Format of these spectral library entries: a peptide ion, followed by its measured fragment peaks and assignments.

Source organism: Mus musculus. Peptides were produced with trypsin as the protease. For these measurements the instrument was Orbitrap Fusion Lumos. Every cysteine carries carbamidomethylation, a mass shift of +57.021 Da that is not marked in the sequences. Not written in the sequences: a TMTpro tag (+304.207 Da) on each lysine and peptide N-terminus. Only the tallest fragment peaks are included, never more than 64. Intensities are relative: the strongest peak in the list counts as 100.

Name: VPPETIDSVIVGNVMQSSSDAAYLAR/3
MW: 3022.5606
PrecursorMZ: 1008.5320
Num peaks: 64
175.120 16 y1
185.165 3 int(VI-CO)
187.145 5 int(TI-CO)
203.068 3 int(DS)
213.161 4 int(VI)
215.140 4 int(TI)
246.156 8 y2
251.173 5
271.142 7 int(VGN)
298.141 9
305.216 6 cleaved tag
324.157 5 int(PPE)
330.167 5 int(TID)
342.216 4 y3-NH3
359.243 7 y3
364.220 6
376.288 12 a1
404.284 100 b1
405.739 15
407.192 7
414.744 16
425.206 7 y8-NH3++
448.286 4
462.281 20
471.286 6
501.336 4 b2
519.796 6
522.308 11 y4
528.801 4
538.291 4 int(PPETI)
554.305 6
563.317 8
572.318 7
593.344 4 y5
612.849 9
635.303 5
653.317 21 int(PPETID)
664.381 30 y6
722.338 13
727.433 30 b4
740.352 5
779.405 4 y7
810.470 19 b5-H2O
811.448 8
821.411 5
828.482 35 b5
839.423 6
866.437 7 y8
941.567 6 b6
952.505 4
953.476 11 y9
1040.500 16 y10
1125.615 17 b8-H2O
1143.633 4 b8
1151.543 4 y11-NH3
1168.565 10 y11
1242.693 6 b9
1299.604 22 y12
1398.704 4
1512.717 6 y14
1513.750 4
1552.719 4 y15-NH3
1569.745 11 y15
1668.819 6 y16
Assignment confidence: 0.99

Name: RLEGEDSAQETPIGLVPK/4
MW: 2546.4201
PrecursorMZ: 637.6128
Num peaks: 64
101.071 5 imm Q
102.055 6 imm E
110.072 8
120.081 8
173.150 5
183.150 24 int(PI-CO)
211.145 6 int(PI)
213.088 3
230.172 32
233.181 4
268.167 22 int(PIG)
274.691 26 y2++
305.216 20 cleaved tag
323.228 3
353.256 7
388.291 7
408.223 3
409.226 4
451.323 55 y1
502.773 18 b6++
507.592 4
508.342 7
528.934 3
537.286 5 b7-H2O++
546.288 10 b7++
547.373 3
548.375 100 y2
567.812 3
581.806 19 b8++
590.322 9
595.376 12
620.376 7
631.842 8
645.836 43 b9++
647.447 4 y3
696.363 11
701.344 3 b10-H2O++
701.855 3 b10-NH3++
708.468 3
710.355 44 b10++
730.437 3
738.872 21
743.360 4
746.886 7
751.879 33 b11-H2O++
760.883 49 b11++
776.417 7
809.411 5 b12++
865.961 3 b13++
866.464 6 b13++ M+1
878.512 6
889.508 3 b5
894.466 9 b14++
1004.535 5 b6
1091.564 3 b7
1092.603 3
1119.592 4
1120.616 3
1162.571 5
1304.722 3
1420.704 3
1494.732 3
1521.753 3
2369.625 3
Assignment confidence: 0.99